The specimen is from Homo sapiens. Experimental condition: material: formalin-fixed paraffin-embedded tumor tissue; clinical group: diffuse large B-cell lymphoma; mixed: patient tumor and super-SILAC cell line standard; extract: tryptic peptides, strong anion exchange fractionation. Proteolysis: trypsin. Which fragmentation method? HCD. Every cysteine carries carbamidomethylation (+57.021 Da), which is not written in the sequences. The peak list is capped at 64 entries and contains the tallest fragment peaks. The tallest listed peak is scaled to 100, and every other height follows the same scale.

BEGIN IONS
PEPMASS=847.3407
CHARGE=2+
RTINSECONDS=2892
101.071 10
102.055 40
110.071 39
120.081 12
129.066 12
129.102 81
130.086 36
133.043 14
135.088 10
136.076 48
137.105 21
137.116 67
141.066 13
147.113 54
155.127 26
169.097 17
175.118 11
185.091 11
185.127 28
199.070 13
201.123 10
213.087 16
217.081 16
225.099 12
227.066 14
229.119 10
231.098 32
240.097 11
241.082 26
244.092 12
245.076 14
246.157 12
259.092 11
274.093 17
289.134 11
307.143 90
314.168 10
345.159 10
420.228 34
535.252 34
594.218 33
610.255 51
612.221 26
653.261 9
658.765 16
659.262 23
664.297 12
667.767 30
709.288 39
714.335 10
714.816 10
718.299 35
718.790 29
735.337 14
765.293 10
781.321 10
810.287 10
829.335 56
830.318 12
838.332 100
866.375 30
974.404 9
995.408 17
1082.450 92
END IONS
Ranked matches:
1. EETN[Deamidated]HSEMAEDLCK, 0.99
Theoretical neutral mass: 1692.6607 Da
From protein: DNA-binding protein Ikaros (IKZF1, Q13422)
Taxon: Homo sapiens
Precursor neutral mass: 1692.667 Da
Residues the ladder does not order: none
Peak assignments: {"prec-18(2+)": 838.332, "y9": 1082.450, "y2": 307.143, "y1-18": 129.102, "y1": 147.113, "y10(2+)": 610.255, "a1": 102.055, "y12-18(2+)": 709.288, "H immonium": 110.071, "y1-17": 130.086, "y12(2+)": 718.299, "y3": 420.228, "y4": 535.252, "b5-18": 594.218, "a2": 231.098, "y7": 866.375, "y11(2+)": 667.767, "b5": 612.221, "b2-18": 241.082, "y11-17(2+)": 659.262, "y8": 995.408, "int TN[Deamidated]": 217.081, "y11-18(2+)": 658.765, "y6": 735.337, "C(cam) immonium": 133.043, "int ED-18": 227.066, "int ED": 245.076, "int TN[Deamidated]-18": 199.070, "y5": 664.297, "int HS": 225.099, "y2-18": 289.134, "b2": 259.092, "int DL": 229.119, "b13-18(2+)": 765.293, "int DL-28": 201.123, "b7-18": 810.287}